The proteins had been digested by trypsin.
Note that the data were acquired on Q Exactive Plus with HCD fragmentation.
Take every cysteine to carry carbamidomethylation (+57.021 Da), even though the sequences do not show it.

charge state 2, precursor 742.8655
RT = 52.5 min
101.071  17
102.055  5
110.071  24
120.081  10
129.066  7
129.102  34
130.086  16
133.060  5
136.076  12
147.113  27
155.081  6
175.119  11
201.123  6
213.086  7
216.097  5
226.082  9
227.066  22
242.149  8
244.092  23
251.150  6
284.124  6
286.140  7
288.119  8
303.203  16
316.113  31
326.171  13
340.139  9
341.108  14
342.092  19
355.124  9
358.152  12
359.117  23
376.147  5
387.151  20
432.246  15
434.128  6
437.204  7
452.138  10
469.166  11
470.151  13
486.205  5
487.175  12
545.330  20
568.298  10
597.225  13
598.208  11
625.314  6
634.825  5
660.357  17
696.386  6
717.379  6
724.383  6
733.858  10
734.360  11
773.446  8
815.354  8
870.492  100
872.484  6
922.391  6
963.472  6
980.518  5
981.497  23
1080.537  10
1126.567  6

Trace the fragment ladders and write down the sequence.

Precursor m/z 742.8655, charge 2+, neutral mass 1483.716 Da.

y ions in order from the C-terminus, measured from water plus a proton (19.018):
y1 147.113: +128.095 = K
y? 303.203: +156.090 = a gap that may be R, or G + V (this step gives no order)
y? 432.246: +129.043 = E
y? 545.330: +113.084 = L/I
y? 660.357: +115.027 = D
y? 773.446: +113.089 = L/I
y? 870.492: +97.046 = P
Subtract the last y ion from the whole peptide (MH+): 614.23 = a stretch of undetermined residues

b fragments, read from the N-terminus, starting with one proton (1.007):
b2 244.092: +243.085 = a gap that may be D + Q, or E + N, or G + W (this step gives no order)
b3 359.117: +115.025 = D
b4 487.175: +128.058 = Q

The complement of y 870.492 lies 128.06 from b 487.175: Q

Result: [gap 243.085]DQQPLDLE[gap 156.090]K, incomplete where a mass is shown. Mass does not tell L from I, so L stands for either.

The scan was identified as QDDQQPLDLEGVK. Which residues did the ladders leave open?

The gap of 243.085 is QD, calculated 243.086.
The gap of 156.090 is GV, calculated 156.090.
Its calculated mass is 1483.715 Da, and the precursor gives 1483.716.

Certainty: 0.99
Ion assignments:
m/z 101.071: a1
m/z 102.055: imm(E)
m/z 129.102: y1-H2O
m/z 130.086: y1-NH3
m/z 147.113: y1
m/z 216.097: a2
m/z 226.082: b2-H2O
m/z 227.066: b2-NH3
m/z 244.092: b2
m/z 286.140: int(EGV)
m/z 303.203: y3
m/z 326.171: int(PLD)
m/z 341.108: b3-H2O
m/z 342.092: b3-NH3
m/z 359.117: b3
m/z 432.246: y4
m/z 469.166: b4-H2O
m/z 470.151: b4-NH3
m/z 487.175: b4
m/z 545.330: y5
m/z 568.298: int(PLDLE)
m/z 597.225: b5-H2O
m/z 598.208: b5-NH3
m/z 625.314: int(PLDLEG)
m/z 660.357: y6
m/z 733.858: precursor-H2O 2+
m/z 734.360: precursor-NH3 2+
m/z 773.446: y7
m/z 870.492: y8
m/z 922.391: b8-H2O